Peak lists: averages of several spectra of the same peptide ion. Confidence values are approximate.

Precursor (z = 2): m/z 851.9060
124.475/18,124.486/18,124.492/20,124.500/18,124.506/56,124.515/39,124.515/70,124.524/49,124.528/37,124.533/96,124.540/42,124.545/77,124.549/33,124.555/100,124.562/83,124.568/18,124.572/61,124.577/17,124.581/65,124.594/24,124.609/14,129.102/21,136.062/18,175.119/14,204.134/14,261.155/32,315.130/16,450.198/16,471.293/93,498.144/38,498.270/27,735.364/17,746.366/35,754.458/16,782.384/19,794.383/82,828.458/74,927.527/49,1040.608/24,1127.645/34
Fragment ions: 204.134 y2 +GK | 261.155 y3 +G | 471.293 y5 +PL | 828.458 y8 +TQQ | 927.527 y9 +V | 1040.608 y10 +L | 1127.645 y11 +S | 129.102 y1-H2O | 315.130 b4-H3PO4
Suggested sequence: S(+79.97)TGSYSLVTQQPLGGK
Confidence: speculative
Other possibilities: STGS(+79.97)YSLVTQQPLGGK [speculative]; STGSY(+79.97)SLVTQQPLGGK [speculative]; ST(+79.97)GSYSLVTQQPLGGK [speculative]
Species: Escherichia coli

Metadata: This sample is of Escherichia coli origin. How were the ions fragmented? By HCD.